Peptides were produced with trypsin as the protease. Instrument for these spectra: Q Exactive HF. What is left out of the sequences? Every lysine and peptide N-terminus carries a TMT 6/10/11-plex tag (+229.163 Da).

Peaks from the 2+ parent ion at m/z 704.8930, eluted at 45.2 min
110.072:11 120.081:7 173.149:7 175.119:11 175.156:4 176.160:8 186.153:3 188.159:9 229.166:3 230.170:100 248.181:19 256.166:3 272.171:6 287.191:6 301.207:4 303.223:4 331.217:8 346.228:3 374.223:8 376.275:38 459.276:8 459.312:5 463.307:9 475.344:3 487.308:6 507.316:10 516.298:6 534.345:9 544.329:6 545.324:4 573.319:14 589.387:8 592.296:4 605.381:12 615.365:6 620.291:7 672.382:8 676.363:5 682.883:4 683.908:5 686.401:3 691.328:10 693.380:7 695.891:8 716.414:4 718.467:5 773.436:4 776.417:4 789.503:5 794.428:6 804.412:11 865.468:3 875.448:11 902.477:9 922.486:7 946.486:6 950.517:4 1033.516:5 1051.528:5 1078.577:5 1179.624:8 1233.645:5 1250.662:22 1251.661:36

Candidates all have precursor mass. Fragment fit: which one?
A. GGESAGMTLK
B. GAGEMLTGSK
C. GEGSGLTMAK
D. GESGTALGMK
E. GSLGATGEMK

E fits best.

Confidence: 99%
Fragment annotation: {"230.170": "intact tag", "287.191": "b1", "346.228": "a2", "374.223": "b2", "376.275": "y1", "459.312": "a3", "487.308": "b3", "507.316": "y2", "544.329": "b4", "545.324": "b4 M+1", "615.365": "b5", "693.380": "y4", "695.891": "precursor-H2O++", "716.414": "b6", "773.436": "b7", "776.417": "y5-H2O", "794.428": "y5", "865.468": "y6", "902.477": "b8", "922.486": "y7", "1033.516": "b9"}